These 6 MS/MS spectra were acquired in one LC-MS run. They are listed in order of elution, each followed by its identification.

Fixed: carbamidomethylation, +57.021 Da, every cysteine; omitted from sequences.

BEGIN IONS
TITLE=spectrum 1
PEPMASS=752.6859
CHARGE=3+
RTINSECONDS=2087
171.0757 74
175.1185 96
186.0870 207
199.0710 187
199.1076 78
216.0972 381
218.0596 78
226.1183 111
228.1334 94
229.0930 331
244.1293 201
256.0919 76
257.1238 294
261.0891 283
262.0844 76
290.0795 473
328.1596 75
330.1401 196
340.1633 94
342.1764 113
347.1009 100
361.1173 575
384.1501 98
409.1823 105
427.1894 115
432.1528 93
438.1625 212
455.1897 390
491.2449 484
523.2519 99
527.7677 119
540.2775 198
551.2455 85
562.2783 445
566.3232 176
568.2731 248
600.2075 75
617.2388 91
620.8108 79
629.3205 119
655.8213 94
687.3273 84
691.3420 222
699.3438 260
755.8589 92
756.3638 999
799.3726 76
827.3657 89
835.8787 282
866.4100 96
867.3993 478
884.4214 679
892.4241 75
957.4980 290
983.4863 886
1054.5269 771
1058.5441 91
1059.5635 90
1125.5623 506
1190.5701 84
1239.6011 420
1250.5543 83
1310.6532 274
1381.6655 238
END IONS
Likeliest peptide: AATNNLCEAANAAVQGHASQEK with an M+1 precursor
Match confidence: 0.90
Molecular formula: C90H147N31O35S; Order not fixed by the main ion series: A1-T3, S19-K22
Assigned peaks: 186.0870 = int(AN), 216.0972 = int(TN), 226.1183 = b3-18, 228.1334 = int(NL), 229.0930 = int(NN), 244.1293 = b3, 257.1238 = int(AAN), 262.0844 = int(CE-28), 290.0795 = int(CE), 328.1596 = int(AANA), 330.1401 = int(TNN), 340.1633 = b4-18, 342.1764 = int(NNL), 361.1173 = int(CEA), 432.1528 = int(CEAA), 455.1897 = b5-17, 491.2449 = y4, 527.7677 = y10^2, 562.2783 = y5, 568.2731 = b6-17, 655.8213 = y13^2, 691.3420 = y14^2, 699.3438 = y6, 755.8589 = y15^2, 756.3638 = y7, 827.3657 = y16-17^2, 835.8787 = y16^2, 866.4100 = y8-18, 867.3993 = y8-17, 884.4214 = y8, 892.4241 = y17^2, 983.4863 = y9, 1054.5269 = y10, 1125.5623 = y11, 1239.6011 = y12, 1310.6532 = y13, 1381.6655 = y14

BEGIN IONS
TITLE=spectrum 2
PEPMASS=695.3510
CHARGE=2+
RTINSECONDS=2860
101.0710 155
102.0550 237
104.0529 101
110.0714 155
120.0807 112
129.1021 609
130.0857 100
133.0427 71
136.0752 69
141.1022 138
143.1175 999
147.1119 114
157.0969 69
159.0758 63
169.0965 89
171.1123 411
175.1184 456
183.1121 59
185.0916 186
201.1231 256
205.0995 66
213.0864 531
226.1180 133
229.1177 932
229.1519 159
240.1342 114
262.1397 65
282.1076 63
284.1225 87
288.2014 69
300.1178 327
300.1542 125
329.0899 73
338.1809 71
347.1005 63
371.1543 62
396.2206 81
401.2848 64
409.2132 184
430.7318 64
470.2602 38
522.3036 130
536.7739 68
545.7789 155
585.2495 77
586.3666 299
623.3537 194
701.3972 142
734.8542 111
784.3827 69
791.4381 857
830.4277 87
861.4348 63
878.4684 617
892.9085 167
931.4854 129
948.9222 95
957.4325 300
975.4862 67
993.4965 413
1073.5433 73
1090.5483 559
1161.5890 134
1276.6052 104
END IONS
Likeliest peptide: IDAPDSPATLAYR
Match confidence: 0.99
Molecular formula: C61H96N16O21; Precursor error: -4.4 ppm; Order not fixed by the main ion series: P7-A8
Assigned peaks: 136.0752 = Imm-Y, 141.1022 = int(AP-28), 157.0969 = int(SP-28), 169.0965 = int(AP), 175.1184 = y1, 185.0916 = int(SP), 201.1231 = a2, 213.0864 = int(PD), 229.1177 = b2, 282.1076 = int(PDS-18), 284.1225 = int(DAP), 300.1178 = int(PDS), 300.1542 = b3, 338.1809 = y2, 371.1543 = int(APDS), 396.2206 = y7^2, 409.2132 = y3, 430.7318 = y8-18^2, 522.3036 = y4, 536.7739 = y10-18^2, 545.7789 = y10^2, 623.3537 = y5, 791.4381 = y7, 861.4348 = y8-17, 878.4684 = y8, 975.4862 = y9-18, 993.4965 = y9, 1090.5483 = y10, 1161.5890 = y11, 1276.6052 = y12

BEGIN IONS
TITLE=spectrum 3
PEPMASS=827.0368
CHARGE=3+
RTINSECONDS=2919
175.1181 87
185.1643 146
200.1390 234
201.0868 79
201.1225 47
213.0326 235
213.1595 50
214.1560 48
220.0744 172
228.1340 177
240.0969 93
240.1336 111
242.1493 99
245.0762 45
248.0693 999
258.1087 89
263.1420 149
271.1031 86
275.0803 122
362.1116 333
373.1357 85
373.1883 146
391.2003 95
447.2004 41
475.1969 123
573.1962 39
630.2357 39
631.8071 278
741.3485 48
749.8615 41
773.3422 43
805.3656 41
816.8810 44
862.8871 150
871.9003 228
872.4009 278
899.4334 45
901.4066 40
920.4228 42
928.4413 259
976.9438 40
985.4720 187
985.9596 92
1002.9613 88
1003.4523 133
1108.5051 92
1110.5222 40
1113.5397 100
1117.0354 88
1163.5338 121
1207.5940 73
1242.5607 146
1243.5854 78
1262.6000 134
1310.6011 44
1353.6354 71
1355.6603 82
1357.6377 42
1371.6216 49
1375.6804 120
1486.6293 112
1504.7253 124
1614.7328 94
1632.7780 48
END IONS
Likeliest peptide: SCNLDEQQELVERDDEKQLM
Match confidence: 0.99
Molecular formula: C99H163N29O41S2; Precursor error: -4.7 ppm; Order not fixed by the main ion series: S1-C2, D5-Q7, E12-K17, L19-M20
Assigned peaks: 185.1643 = int(LV-28), 200.1390 = int(NL-28), 213.1595 = int(LV), 214.1560 = int(QL-28), 220.0744 = a2, 228.1340 = int(NL), 240.0969 = int(EQ-18), 242.1493 = int(QL), 245.0762 = int(DE), 248.0693 = b2, 258.1087 = int(EQ), 263.1420 = y2, 275.0803 = int(CN), 362.1116 = b3, 373.1357 = int(DEQ), 373.1883 = y3-18, 391.2003 = y3, 447.2004 = a4, 475.1969 = b4, 573.1962 = b5-17, 631.8071 = y10^2, 1002.9613 = y16^2, 1163.5338 = y9, 1262.6000 = y10, 1375.6804 = y11, 1504.7253 = y12, 1632.7780 = y13

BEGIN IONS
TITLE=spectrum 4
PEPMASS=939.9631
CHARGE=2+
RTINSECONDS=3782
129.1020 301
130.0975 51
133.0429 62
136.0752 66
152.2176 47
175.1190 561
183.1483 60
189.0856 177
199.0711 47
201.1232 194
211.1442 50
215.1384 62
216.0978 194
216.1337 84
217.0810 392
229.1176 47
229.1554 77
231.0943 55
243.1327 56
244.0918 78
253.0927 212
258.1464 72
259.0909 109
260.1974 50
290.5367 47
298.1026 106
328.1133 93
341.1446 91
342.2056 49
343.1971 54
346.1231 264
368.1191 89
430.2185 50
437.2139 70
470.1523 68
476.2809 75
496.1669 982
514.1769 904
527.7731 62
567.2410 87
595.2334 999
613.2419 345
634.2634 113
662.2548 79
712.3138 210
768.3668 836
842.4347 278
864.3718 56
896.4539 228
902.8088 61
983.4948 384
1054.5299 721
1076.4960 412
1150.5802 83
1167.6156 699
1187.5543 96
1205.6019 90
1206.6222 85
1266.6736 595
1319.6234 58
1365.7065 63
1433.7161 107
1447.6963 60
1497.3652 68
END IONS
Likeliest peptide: [Gln->pyro-Glu]-QGEDTVVIASKPYAFDR
Match confidence: 0.99
Molecular formula: C84H127N21O28; Precursor error: -2.3 ppm; Order not fixed by the main ion series: Q1-E3, D4-T5, P12-A14, F15-D16
Assigned peaks: 136.0752 = Imm-Y, 175.1190 = y1, 189.0856 = int(DT-28), 199.0711 = int(DT-18), 201.1232 = int(TV), 216.1337 = int(SK), 217.0810 = int(DT), 298.1026 = b3, 328.1133 = int(EDT-18), 346.1231 = int(EDT), 437.2139 = y3, 496.1669 = b5-18, 514.1769 = b5, 527.7731 = y9^2, 595.2334 = b6-18, 613.2419 = b6, 712.3138 = b7, 768.3668 = y6, 896.4539 = y7, 983.4948 = y8, 1054.5299 = y9, 1150.5802 = y10-17, 1167.6156 = y10, 1266.6736 = y11

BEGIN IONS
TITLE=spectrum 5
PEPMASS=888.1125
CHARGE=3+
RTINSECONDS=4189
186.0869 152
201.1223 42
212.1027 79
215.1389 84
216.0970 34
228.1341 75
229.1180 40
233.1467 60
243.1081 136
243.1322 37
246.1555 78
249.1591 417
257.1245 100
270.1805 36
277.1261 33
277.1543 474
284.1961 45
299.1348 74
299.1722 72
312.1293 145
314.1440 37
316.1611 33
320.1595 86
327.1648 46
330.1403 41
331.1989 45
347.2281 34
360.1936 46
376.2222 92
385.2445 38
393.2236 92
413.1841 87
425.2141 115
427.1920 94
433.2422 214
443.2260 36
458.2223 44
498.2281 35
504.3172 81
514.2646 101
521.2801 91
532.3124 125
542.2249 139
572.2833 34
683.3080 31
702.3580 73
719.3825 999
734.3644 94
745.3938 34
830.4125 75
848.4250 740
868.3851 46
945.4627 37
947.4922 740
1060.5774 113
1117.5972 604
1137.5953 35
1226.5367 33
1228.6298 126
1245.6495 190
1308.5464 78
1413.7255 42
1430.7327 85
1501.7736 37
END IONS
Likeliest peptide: YLVGVSDPNSQAGQQGLVEPTQFAR with an M+1 precursor
Match confidence: 0.90
Molecular formula: C116H181N33O39; Order not fixed by the main ion series: Y1-L2, S6-D7, P8-N9, S10-Q11, G13-Q14, P20-T21, A24-R25
Assigned peaks: 186.0869 = int(GQ), 201.1223 = int(VE-28), 212.1027 = int(PN), 216.0970 = int(SQ), 229.1180 = int(VE), 246.1555 = y2, 249.1591 = a2, 257.1245 = int(QQ), 270.1805 = int(LVG), 277.1543 = b2, 299.1348 = int(PNS), 299.1722 = int(QGL), 312.1293 = int(NSQ-18), 314.1440 = int(GQQ), 327.1648 = int(PTQ), 330.1403 = int(NSQ), 360.1936 = y6^2, 376.2222 = b3, 393.2236 = y3, 427.1920 = int(PNSQ), 433.2422 = b4, 498.2281 = int(PNSQA), 504.3172 = a5, 521.2801 = y4, 532.3124 = b5, 702.3580 = y6-17, 719.3825 = y6, 734.3644 = b7, 830.4125 = y7-18, 848.4250 = y7, 945.4627 = b9, 947.4922 = y8, 1060.5774 = y9, 1117.5972 = y10, 1228.6298 = y11-17, 1245.6495 = y11, 1430.7327 = y13, 1501.7736 = y14

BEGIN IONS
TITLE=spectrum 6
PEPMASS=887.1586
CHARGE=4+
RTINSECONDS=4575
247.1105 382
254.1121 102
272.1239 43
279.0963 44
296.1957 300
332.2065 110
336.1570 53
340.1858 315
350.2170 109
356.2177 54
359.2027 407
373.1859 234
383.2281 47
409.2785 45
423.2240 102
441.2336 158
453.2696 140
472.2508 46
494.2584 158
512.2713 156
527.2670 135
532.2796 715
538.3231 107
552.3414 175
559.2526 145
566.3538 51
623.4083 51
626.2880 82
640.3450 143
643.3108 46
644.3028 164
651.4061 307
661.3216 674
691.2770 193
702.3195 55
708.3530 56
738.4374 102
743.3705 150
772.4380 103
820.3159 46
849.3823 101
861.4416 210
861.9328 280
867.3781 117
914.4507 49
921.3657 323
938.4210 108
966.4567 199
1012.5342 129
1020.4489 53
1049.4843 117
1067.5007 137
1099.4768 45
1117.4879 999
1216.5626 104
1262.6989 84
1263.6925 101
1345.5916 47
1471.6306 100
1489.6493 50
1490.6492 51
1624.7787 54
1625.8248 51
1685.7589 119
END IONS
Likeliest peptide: EEGLHSVDVTYDGSPVPSSPFQVPVTEGCDPSR with an M+1 precursor
Match confidence: 0.90
Molecular formula: C152H230N40O56S; Order not fixed by the main ion series: E1-D8, Y11-D12, G13-S14, P15-V16, P17-Q22, G28-D30, P31-R33
Assigned peaks: 254.1121 = int(PSS-18), 272.1239 = int(PSS), 296.1957 = int(VPV), 359.2027 = y3, 373.1859 = int(PFQ), 559.2526 = y10^2, 644.3028 = int(PSSPFQ), 691.2770 = y6, 820.3159 = y7, 849.3823 = b8-18, 867.3781 = b8, 921.3657 = y8, 966.4567 = b9, 1020.4489 = y9, 1049.4843 = b10-18, 1067.5007 = b10, 1099.4768 = y10-18, 1117.4879 = y10, 1216.5626 = y11, 1345.5916 = b12, 1471.6306 = b14-18, 1489.6493 = b14, 1490.6492 = b14+i, 1685.7589 = b16

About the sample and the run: organism=Homo sapiens. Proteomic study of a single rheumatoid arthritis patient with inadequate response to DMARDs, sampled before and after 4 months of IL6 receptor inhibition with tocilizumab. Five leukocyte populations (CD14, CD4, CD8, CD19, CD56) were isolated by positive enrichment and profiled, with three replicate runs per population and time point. Experimental condition: clinical group: rheumatoid arthritis; material: CD14+ monocytes; treatment: tocilizumab; time: 4 months; method: LC-MS/MS Q Exactive. Tandem mass spectra were obtained by HCD.